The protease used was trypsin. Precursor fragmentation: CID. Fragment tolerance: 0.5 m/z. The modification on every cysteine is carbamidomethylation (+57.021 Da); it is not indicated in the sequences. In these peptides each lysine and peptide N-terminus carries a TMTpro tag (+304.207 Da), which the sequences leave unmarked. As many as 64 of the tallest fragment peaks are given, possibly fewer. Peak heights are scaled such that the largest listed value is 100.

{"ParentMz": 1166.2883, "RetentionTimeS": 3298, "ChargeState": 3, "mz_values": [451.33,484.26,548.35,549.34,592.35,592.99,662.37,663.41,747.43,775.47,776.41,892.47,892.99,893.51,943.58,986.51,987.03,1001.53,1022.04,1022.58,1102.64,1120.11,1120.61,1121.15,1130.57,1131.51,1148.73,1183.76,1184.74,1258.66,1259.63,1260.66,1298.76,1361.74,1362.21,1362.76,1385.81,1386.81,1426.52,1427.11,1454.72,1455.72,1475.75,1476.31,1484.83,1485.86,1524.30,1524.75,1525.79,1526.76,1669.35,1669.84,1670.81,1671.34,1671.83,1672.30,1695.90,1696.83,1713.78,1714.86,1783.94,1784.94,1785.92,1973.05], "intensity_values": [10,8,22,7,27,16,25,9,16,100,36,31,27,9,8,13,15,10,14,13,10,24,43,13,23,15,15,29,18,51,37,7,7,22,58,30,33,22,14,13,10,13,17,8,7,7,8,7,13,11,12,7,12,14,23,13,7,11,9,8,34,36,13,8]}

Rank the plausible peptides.
AGDNIPEEQPVASTPTTVSDGENKK - 0.99

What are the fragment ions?
775.47 [b5] | 1362.21 [y20^2+] | 1258.66 [b9] | 1120.61 [y16^2+] | 1259.63 [b9 M+1] | 776.41 [b5 M+1] | 1784.94 [y11 M+1] | 1783.94 [y11] | 1385.81 [y7] | 892.47 [y11^2+] | 1183.76 [y5] | 592.35 [y5^2+] | 662.37 [b4] | 1130.57 [b8] | 1386.81 [y7 M+1] | 548.35 [b3] | 1184.74 [y5 M+1] | 1475.75 [y22^2+] | 747.43 [a5 or y16^3+] | 1148.73 [b20-18^2+] | 1131.51 [b8 M+1] | 987.03 [y13^2+] | 1022.04 [y14^2+] | 1525.79 [b12] | 1696.83 [b14-17] | 1526.76 [b12 M+1] | 1454.72 [b11] | 451.33 [y1] | 1102.64 [a8] | 1001.53 [b7] | 1713.78 [b14] | 663.41 [b4 M+1] | 1714.86 [b14 M+1] | 1298.76 [y6] | 1485.86 [y8 M+1] | 549.34 [b3 M+1] | 1669.84 [y10-17] | 1695.90 [b14-18] | 1484.83 [y8]

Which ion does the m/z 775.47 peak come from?
The peak at m/z 775.47 belongs to b5, i.e. the first 5 residues (AGDNI), charge 1+.